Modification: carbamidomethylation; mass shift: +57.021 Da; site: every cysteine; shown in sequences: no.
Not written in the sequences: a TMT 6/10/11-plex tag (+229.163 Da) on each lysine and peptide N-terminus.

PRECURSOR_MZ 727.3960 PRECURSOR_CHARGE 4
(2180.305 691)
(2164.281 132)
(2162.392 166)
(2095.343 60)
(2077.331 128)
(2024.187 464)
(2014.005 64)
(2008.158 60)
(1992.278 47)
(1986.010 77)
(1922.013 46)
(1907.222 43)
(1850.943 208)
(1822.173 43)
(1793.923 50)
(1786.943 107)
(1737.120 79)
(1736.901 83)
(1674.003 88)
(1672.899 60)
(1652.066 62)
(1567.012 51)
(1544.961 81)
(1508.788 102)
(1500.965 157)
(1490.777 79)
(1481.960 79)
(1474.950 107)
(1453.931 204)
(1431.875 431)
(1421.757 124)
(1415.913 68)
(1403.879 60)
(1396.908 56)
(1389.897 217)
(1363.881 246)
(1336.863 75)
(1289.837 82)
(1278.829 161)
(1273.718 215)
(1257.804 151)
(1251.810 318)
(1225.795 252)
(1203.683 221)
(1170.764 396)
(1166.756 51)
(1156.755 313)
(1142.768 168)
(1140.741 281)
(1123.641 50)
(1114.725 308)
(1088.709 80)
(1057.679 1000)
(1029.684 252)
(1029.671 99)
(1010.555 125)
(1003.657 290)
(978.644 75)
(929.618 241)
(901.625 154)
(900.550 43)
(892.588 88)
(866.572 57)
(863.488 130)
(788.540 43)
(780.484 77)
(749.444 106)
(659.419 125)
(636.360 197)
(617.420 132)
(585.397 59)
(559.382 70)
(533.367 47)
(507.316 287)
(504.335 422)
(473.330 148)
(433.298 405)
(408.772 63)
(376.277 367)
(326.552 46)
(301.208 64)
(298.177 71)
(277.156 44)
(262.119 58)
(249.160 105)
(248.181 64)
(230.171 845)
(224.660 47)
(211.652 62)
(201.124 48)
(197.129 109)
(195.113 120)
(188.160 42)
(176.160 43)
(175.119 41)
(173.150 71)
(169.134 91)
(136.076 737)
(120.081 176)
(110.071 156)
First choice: IMKGEADAM[Oxidation]SLDGGYLYIAGK (confidence 0.75) / IM[Oxidation]KGEADAMSLDGGYLYIAGK (confidence 0.20)
Observed mass: 2905.555 Da
Fragment ions (first sequence):
m/z 136.076: Imm-Y
m/z 230.171: tag ion
m/z 376.277: y1+
m/z 433.298: y2+
m/z 504.335: y3+
m/z 617.420: y4+
m/z 780.484: y5+
m/z 1203.683: b7+
m/z 1421.757: b9+
m/z 1490.777: b10-H2O+
m/z 1508.788: b10+
m/z 1672.899: b12-CH4SO+
m/z 1736.901: b12+
m/z 1786.943: b14-CH4SO+
m/z 1793.923: b13+
m/z 1850.943: b14+
m/z 1986.010: a15+
m/z 2014.005: b15+

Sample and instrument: Organism: Homo sapiens. Experimental condition: strain: iPSC line with NKX2-1 GFP and SFTPC tdTomato reporters; material: iPSC-derived alveolar epithelial type 2 cells; genotype: doxycycline-inducible KRAS G12D in AAVS1; extract: whole proteome; tmt mix: doxycycline vs vehicle. The digesting enzyme was trypsin. Acquisition was done on Q Exactive HF-X. Fragments with a clear isotope pattern were recalculated as singly charged ions.